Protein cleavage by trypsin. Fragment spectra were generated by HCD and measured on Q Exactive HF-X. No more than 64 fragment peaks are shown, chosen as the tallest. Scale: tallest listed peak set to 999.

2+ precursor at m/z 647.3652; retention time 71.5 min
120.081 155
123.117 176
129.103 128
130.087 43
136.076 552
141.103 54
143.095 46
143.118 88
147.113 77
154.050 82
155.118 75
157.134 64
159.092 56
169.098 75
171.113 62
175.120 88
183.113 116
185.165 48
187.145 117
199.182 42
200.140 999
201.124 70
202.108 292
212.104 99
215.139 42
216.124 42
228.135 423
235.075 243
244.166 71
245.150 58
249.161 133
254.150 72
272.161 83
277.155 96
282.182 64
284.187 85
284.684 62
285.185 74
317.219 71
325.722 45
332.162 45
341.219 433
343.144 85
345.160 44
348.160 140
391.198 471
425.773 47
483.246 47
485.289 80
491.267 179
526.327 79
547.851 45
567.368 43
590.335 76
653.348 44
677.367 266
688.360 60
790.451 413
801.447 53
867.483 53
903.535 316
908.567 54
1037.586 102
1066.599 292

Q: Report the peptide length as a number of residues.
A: 11 residues long.

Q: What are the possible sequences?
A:
1. NLYIISVC[Propionamide]GIK [90%]

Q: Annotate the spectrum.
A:
200.140  a(2)
136.076  immonium Y
391.198  b(3)
228.135  b(2)
790.451  y(7)
903.535  y(8)
1066.599  y(9)
677.367  y(6)
491.267  y(4)
249.161  int LY-28
129.103  y(1)-18
183.113  int IS-18
277.155  int LY
143.118  int GI-28
147.113  y(1)
590.335  y(5)
317.219  y(3)
201.124  int IS
171.113  int GI
345.160  int C[Propionamide]GI
130.087  y(1)-17